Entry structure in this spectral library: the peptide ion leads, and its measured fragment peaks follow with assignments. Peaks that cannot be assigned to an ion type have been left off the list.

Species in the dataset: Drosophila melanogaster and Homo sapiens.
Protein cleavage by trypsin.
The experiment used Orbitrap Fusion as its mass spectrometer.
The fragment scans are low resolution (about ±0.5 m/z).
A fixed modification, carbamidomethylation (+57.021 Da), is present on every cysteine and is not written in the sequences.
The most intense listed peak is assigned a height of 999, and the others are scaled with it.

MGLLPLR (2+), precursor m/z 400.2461
157.10		101 "y1-H2O+"
161.05		65 "a2+"
171.03		51 "b2-H2O+"
175.12		310 "y1+"
189.04		308 "b2+"
271.17		64 "y2-NH3+"
284.16		41 "b3-H2O+"
288.22		61 "y2+"
302.10		215 "b3+"
367.25		60 "y3-H2O+"
368.15		258 "y3-NH3+"
369.11		60 "y3-NH3+ iso1"
385.19		625 "y3+"
386.24		125 "y3+ iso1"
498.25		440 "y4+"
499.29		90 "y4+ iso1"
611.37		243 "y5+"
612.30		81 "y5+ iso1"
668.32		999 "y6+"
669.36		375 "y6+ iso1"
Estimated probability: 0.99

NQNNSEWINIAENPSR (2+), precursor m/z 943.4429
175.09		134 "y1+"
243.11		471 "b2+"
329.13		702 "a3+"
341.17		164 "y3-H2O+"
357.12		172 "b3+"
359.20		711 "y3+"
471.14		186 "b4+"
473.21		562 "y4+"
474.17		195 "y4+ iso1"
540.16		151 "b5-H2O+"
558.11		158 "b5+"
602.20		283 "y5+"
670.15		144 "b6-NH3+"
673.22		955 "y6+"
674.20		410 "y6+ iso1"
786.29		267 "y7+"
900.31		999 "y8+"
901.33		583 "y8+ iso1"
1013.42		535 "y9+"
1014.38		308 "y9+ iso1"
1199.43		306 "y10+"
Estimated probability: 0.99

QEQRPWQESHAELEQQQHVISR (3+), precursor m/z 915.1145
175.05		65 "y1+"
258.01		50 "b2+"
262.21		89 "y2+"
375.26		133 "y3+"
474.24		127 "y4+"
611.28		192 "y5+"
612.19		54 "y5+ iso1"
619.26		52 "y10++"
653.94		182 "b10++"
680.32		54 "b11-H2O++"
689.52		124 "b11++"
719.34		138 "y12++"
739.19		102 "y6+"
740.20		61 "y6+ iso1"
753.93		290 "b12++"
810.45		99 "b13++"
829.53		113 "y20+++"
831.45		52 "y14++"
909.42		999 "parent-H2O+++"
939.01		87 "b15++"
995.30		106 "y8+"
996.29		57 "y8+ iso1"
1067.30		103 "b17++"
1101.95		85 "y18++"
1124.47		110 "y9+"
Estimated probability: 0.99

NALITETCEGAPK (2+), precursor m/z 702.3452
129.04		999 "y1-H2O+"
147.06		404 "y1+"
158.04		252 "a2+"
186.07		334 "b2+"
226.13		196 "y2-H2O+"
244.18		453 "y2+"
282.09		279 "b3-NH3+"
299.14		853 "b3+"
693.12		493 "parent-H2O++"
762.40		197 "y7+"
891.36		187 "y8+"
992.36		702 "y9+"
993.37		223 "y9+ iso1"
1105.45		409 "y10+"
1106.37		188 "y10+ iso1"
Estimated probability: 0.99

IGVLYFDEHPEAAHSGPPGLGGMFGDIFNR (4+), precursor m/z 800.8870
120.18		570 "imm. F"
136.16		122 "imm. Y"
171.18		453 "b2+"
270.22		781 "b3+"
289.22		109 "y2+"
355.29		192 "a4+"
383.32		115 "b4+"
436.27		296 "y3+"
549.35		522 "y4+"
550.38		163 "y4+ iso1"
664.34		316 "y5+"
665.34		132 "y5+ iso1"
721.36		999 "y6+"
722.37		362 "y6+ iso1"
739.55		703 "y14++"
853.53		211 "b16-H2O++"
868.37		709 "y7+"
869.36		358 "y7+ iso1"
880.10		199 "y17++"
885.98		403 "y25+++"
910.95		228 "b17++"
940.33		864 "y26+++"
999.38		108 "y8+"
1011.02		192 "y28+++"
1030.11		690 "y29+++"
1044.74		186 "b20++"
1056.41		190 "y9+"
1064.13		793 "y21++"
1101.68		583 "b22++"
1113.42		383 "y10+"
1114.39		241 "y10+ iso1"
1132.67		123 "y22++"
Estimated probability: 0.99